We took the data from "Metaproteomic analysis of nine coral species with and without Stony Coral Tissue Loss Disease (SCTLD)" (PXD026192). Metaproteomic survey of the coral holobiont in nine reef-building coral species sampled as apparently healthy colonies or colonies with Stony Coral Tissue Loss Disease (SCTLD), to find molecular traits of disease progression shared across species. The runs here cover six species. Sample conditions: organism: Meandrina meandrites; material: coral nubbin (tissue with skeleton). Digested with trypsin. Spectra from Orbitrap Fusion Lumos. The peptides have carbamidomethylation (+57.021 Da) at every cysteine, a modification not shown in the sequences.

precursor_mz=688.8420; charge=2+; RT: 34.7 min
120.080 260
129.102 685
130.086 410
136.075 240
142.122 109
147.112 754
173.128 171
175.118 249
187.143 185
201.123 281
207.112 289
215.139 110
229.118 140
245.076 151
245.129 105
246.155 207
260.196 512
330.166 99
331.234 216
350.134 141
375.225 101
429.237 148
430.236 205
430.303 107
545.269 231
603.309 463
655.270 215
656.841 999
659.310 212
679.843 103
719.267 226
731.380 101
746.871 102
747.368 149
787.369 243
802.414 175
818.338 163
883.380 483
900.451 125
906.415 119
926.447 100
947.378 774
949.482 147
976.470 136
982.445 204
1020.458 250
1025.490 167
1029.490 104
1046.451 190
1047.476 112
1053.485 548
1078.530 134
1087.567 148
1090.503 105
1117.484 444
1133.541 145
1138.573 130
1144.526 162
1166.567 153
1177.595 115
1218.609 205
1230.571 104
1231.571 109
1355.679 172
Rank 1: [Acetyl]-M[Oxidation]REEDVEVAIK
Estimated probability: 99%
Other contenders: nothing close
PTMs: acetylation on the N-terminus and oxidation on M1 | Calculated mass: 1375.6653 Da | Share of listed intensity explained: 50% | Bonds covered: 6 of 10 | Order not fixed by the main ion series: M1-D5
Labelled peaks:
m/z 147.11: y1
m/z 260.20: y2
m/z 331.23: y3
m/z 430.30: y4
m/z 719.27: b5
m/z 818.34: b6
m/z 947.38: b7
m/z 1046.45: b8
m/z 1117.48: b9
m/z 1230.57: b10
m/z 129.10: y1-18
m/z 130.09: y1-17
m/z 655.27: b5-64
m/z 883.38: b7-64
m/z 982.45: b8-64
m/z 1053.49: b9-64
m/z 1166.57: b10-64
m/z 656.84: parent-64^2
m/z 679.84: parent-18^2
m/z 1231.57: b10+i